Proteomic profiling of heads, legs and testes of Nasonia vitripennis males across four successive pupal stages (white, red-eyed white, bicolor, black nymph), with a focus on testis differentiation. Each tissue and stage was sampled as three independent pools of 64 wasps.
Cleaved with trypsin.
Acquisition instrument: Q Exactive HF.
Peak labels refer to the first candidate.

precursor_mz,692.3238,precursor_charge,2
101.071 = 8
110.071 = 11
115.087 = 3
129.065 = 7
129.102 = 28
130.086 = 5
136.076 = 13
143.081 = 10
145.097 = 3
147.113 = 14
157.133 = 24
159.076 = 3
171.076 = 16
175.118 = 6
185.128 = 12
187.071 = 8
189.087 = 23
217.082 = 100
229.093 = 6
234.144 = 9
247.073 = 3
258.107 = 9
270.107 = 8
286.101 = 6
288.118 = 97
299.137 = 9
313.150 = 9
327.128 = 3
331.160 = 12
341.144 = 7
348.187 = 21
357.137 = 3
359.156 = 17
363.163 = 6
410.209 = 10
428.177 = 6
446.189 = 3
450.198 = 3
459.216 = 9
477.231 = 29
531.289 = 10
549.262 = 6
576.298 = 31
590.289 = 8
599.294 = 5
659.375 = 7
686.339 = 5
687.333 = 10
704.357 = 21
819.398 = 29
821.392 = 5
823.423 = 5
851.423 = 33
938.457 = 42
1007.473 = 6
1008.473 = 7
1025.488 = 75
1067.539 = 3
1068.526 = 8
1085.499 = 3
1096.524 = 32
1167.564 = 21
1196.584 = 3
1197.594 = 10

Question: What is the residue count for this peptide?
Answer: Length: 13 residues.

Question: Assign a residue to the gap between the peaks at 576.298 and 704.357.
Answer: The gap comes to 128.059. The residue that fits is glutamine (Q), residue mass 128.059.

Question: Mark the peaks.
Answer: imm Q = 101.071; int. AA-CO = 115.087; y1-H2O = 129.102; y1-NH3 = 130.086; int. AA = 143.081; y1 = 147.113; int. AS = 159.076; int. DA = 187.071; a2 = 189.087; b2 = 217.082; y2 = 234.144; int. DAA = 258.107; b3-H2O = 270.107; b3 = 288.118; y3-NH3 = 331.160; b4-H2O = 341.144; y3 = 348.187; b4 = 359.156; int. SFQ = 363.163; b5-H2O = 428.177; b5 = 446.189; int. SSFQ = 450.198; y4-H2O = 459.216; y4 = 477.231; y5 = 576.298; y6-H2O = 686.339; y6-NH3 = 687.333; y6 = 704.357; y7 = 851.423; y8 = 938.457; y9-H2O = 1007.473; y9 = 1025.488; y10 = 1096.524; y11 = 1167.564

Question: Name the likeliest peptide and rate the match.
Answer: TDAASSFQVENSK - near certain

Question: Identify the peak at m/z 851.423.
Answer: m/z 851.423 is labelled y7, which refers to the last 7 residues (FQVENSK), charge 1+.

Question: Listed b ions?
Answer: b2, b3, b4 and b5.

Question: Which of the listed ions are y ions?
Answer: y1, y2, y3, y4, y5, y6, y7, y8, y9, y10 and y11.